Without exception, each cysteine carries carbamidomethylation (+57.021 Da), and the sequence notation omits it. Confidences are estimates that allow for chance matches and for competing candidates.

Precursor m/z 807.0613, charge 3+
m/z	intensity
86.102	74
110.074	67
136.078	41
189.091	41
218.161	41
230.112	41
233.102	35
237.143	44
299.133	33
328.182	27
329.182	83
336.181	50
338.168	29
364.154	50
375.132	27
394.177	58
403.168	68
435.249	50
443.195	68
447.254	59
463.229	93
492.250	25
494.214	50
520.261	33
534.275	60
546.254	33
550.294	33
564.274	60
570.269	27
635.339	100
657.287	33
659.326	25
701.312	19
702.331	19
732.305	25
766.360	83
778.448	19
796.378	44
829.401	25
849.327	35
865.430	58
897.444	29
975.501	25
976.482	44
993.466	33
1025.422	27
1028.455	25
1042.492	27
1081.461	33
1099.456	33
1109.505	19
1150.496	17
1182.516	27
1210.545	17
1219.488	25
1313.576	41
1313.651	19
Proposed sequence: ITPEHVTSYNNGIQVMTSTQAK
Confidence in the match: 90%
Mods: none | Molecular formula: C103H167N29O36S | Mass error: -9.4 ppm | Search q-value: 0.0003
Peak annotations:
86.102	74	unknown
110.074	67	immonium H
136.078	41	immonium Y
189.091	41	unknown
218.161	41	unknown
230.112	41	unknown
233.102	35	unknown
237.143	44	unknown
299.133	33	unknown
328.182	27	unknown
329.182	83	y3-17
336.181	50	unknown
338.168	29	unknown
364.154	50	int PEH
375.132	27	unknown
394.177	58	unknown
403.168	68	unknown
435.249	50	unknown
443.195	68	unknown
447.254	59	y4
463.229	93	unknown
492.250	25	unknown
494.214	50	unknown
520.261	33	unknown
534.275	60	y5
546.254	33	unknown
550.294	33	unknown
564.274	60	unknown
570.269	27	unknown
635.339	100	y6
657.287	33	b12^2
659.326	25	b6-18
701.312	19	unknown
702.331	19	unknown
732.305	25	unknown
766.360	83	y7
778.448	19	unknown
796.378	44	unknown
829.401	25	unknown
849.327	35	unknown
865.430	58	b8
897.444	29	unknown
975.501	25	y9-18
976.482	44	y9-17
993.466	33	y9
1025.422	27	unknown
1028.455	25	b19-18^2
1042.492	27	unknown
1081.461	33	unknown
1099.456	33	unknown
1109.505	19	unknown
1150.496	17	unknown
1182.516	27	unknown
1210.545	17	unknown
1219.488	25	unknown
1313.576	41	b12
1313.651	19	unknown

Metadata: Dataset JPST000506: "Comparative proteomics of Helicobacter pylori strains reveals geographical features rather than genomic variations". The sample: organism: Helicobacter pylori. Digestion of the proteins employed trypsin.